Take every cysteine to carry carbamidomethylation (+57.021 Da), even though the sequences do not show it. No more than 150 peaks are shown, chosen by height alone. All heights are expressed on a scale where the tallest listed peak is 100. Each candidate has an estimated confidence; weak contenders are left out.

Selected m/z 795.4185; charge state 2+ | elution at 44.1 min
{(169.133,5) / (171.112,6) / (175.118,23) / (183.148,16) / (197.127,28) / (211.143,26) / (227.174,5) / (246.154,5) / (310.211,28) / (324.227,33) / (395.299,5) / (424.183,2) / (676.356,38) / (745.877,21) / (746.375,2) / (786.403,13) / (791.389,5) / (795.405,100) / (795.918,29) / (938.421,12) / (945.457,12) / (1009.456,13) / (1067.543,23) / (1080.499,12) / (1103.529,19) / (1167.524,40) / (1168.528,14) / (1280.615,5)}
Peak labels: 169.133 a2, 175.118 y1, 183.148 PL-CO internal, 197.127 b2, 211.143 PL internal, 227.174 LL internal, 246.154 y2, 310.211 b3, 324.227 PLL internal, 676.356 y6, 745.877 y14^2+, 746.375 y14^2+ iso1, 786.403 parent-H2O^2+, 791.389 y7, 795.405 parent^2+, 938.421 y8, 945.457 y9-CH4SO, 1009.456 y9, 1080.499 y10, 1103.529 y11-CH4SO, 1167.524 y11, 1168.528 y11 iso1, 1280.615 y12
Assignment: VPLLSAAM(+15.99)DTVTEAR [firm, 99%]
Molecular formula: C67H116N18O24S; Calculated mass: 1588.8131 Da; Share of listed intensity explained: 88%; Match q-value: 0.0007; Observed mass: 1588.822 Da

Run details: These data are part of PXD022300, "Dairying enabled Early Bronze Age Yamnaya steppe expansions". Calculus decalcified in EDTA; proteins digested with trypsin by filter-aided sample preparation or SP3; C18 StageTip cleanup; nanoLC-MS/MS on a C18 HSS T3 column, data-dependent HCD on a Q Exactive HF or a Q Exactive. Sample conditions: organism: Homo sapiens; material: dental calculus (ancient). The sample was digested using trypsin. Tandem mass spectra were obtained on Q Exactive HF.